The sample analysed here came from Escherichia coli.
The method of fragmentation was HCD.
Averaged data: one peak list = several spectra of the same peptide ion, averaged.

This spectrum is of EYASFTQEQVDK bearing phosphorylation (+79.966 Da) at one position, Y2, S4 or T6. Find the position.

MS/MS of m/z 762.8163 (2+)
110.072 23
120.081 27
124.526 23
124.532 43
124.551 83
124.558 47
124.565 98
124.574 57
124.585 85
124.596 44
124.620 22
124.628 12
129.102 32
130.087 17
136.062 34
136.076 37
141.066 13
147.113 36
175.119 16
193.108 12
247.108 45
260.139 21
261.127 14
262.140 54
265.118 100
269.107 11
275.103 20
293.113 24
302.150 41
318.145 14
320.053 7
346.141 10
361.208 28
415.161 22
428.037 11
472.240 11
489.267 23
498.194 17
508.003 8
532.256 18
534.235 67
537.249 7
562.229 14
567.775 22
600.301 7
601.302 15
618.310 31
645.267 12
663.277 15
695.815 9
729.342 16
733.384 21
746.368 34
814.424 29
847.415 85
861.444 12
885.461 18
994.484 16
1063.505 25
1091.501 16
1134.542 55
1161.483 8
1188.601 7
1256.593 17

Localization to S4 is in line with b2 at 293.113 and y9 at 1161.483; localization to Y2 is not. Modification at S4 explains y7 at 847.415 and y8 at 994.484; modification at T6 does not. S4 is the site: EYAS[Phospho]FTQEQVDK.

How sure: confident
Annotated peaks:
147.113: y1
262.140: y2
361.208: y3
489.267: y4
618.310: y5
746.368: y6
847.415: y7
994.484: y8
1161.483: y9
293.113: b2
129.102: y1-H2O
130.087: y1-NH3
472.240: y4-NH3
600.301: y5-H2O
729.342: y6-NH3
1063.505: y9-H3PO4
532.256: y9-H3PO4^2
1134.542: y10-H3PO4
567.775: y10-H3PO4^2
275.103: b2-H2O
346.141: b3-H2O
265.118: a2
120.081: Imm-F
136.076: Imm-Y